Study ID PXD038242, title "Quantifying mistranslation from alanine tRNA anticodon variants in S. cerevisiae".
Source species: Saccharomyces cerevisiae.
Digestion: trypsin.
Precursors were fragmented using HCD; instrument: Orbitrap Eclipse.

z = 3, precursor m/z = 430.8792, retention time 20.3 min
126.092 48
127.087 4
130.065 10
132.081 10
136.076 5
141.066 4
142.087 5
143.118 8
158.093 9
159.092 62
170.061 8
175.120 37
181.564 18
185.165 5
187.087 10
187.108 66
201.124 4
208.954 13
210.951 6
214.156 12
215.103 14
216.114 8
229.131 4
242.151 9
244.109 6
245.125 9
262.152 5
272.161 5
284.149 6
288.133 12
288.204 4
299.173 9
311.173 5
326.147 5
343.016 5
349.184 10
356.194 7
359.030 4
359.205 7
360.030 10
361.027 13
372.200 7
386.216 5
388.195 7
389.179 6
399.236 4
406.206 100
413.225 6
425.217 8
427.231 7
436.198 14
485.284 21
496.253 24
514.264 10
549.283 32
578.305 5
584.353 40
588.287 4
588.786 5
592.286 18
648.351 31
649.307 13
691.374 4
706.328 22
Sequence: K(+42.01)AGGASAGGWGSSR
Confidence: high
Formula: C53H83N19O19
Theoretical neutral mass: 1289.6113 Da
Mass error: +3.5 ppm
Cleavages seen: 12 of 13
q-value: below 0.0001
Protein's organism: Saccharomyces cerevisiae
Observed mass: 1289.616 Da
Fragment ions: 175.120 [y1]; 262.152 [y2]; 349.184 [y3]; 406.206 [y4]; 592.286 [y5]; 649.307 [y6]; 706.328 [y7]; 242.151 [b2]; 299.173 [b3]; 356.194 [b4]; 427.231 [b5]; 514.264 [b6]; 158.093 [y1-NH3]; 245.125 [y2-NH3]; 388.195 [y4-H2O]; 288.133 [y5-NH3 2+]; 496.253 [b6-H2O]; 284.149 [b7-H2O 2+]; 143.118 [a1]; 214.156 [a2]; 399.236 [a5]; 216.114 [internal GW-CO]; 244.109 [internal GW]; 126.092 [K(ac)-NH3 immonium]; 159.092 [W immonium]